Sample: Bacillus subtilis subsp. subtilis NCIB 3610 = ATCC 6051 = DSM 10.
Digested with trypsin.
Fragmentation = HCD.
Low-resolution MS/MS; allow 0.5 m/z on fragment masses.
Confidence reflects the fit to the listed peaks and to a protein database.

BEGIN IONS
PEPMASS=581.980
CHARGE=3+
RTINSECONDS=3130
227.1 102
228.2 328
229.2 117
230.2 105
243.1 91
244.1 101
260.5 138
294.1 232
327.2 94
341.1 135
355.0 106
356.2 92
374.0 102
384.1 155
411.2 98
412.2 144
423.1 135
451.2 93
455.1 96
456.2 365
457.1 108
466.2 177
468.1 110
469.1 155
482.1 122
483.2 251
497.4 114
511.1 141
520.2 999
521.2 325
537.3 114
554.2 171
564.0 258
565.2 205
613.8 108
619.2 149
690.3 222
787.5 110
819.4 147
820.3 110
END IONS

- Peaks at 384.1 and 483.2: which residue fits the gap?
  The gap amounts to 99.1; the matching residue is valine (V) at residue mass 99.1.

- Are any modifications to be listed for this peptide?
  Yes, it carries oxidation on M16.

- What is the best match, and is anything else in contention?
  AGVVGVESLIEAVPEM[+15.9949]K
Confidence: confident, 99%
Could also be: n/a

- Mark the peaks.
  m/z 520.2: y4
m/z 228.2: b3
m/z 521.2: y4 isotope
m/z 483.2: b6
m/z 294.1: y2
m/z 690.3: y6
m/z 384.1: b5
m/z 619.2: y5
m/z 819.4: y7
m/z 341.1: b8-H2O++
m/z 423.1: y3
m/z 327.2: b4

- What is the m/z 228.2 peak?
  Assignment for m/z 228.2: b3, i.e. the first 3 residues (AGV), charge 1+.